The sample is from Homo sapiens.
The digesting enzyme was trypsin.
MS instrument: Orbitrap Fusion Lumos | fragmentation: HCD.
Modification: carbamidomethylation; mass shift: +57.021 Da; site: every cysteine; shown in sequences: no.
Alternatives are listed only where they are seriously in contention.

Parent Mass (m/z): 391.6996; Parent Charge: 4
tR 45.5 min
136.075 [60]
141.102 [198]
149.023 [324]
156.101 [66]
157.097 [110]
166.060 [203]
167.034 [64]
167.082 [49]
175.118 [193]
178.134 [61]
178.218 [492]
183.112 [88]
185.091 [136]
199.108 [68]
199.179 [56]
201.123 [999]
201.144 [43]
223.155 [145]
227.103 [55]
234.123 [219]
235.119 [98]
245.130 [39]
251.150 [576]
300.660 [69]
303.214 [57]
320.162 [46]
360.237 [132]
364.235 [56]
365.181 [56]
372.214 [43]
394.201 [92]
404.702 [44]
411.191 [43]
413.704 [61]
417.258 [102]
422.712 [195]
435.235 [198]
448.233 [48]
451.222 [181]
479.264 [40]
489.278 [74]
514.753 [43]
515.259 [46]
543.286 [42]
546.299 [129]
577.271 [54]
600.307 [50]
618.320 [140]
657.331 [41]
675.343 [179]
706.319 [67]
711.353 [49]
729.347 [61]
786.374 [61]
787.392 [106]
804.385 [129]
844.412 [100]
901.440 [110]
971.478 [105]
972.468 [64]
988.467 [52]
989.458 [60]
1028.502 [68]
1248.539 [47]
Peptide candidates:
* DLLHPSPEEEK[+114.0429]R (prob. 99%)
Modified residues: a diglycine remnant of ubiquitin on K11
Molecular formula: C66H106N20O24
Calculated monoisotopic mass: 1562.7689 Da
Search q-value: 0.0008
From protein: Small ribosomal subunit protein eS27 (RPS27, P42677)
Location: 6-17
Measured neutral mass: 1562.769 Da
Order not fixed by the main ion series: D1-H4
Fragment annotation: {"y1": 175.118, "a2": 201.123, "internal-LLH": 364.235, "y2": 417.258, "internal-LHPS": 435.235, "y6^2": 451.222, "b4": 479.264, "y3": 546.299, "y4-H2O": 657.331, "y4": 675.343, "y5-H2O": 786.374, "y5": 804.385, "y6": 901.440, "y7": 988.467}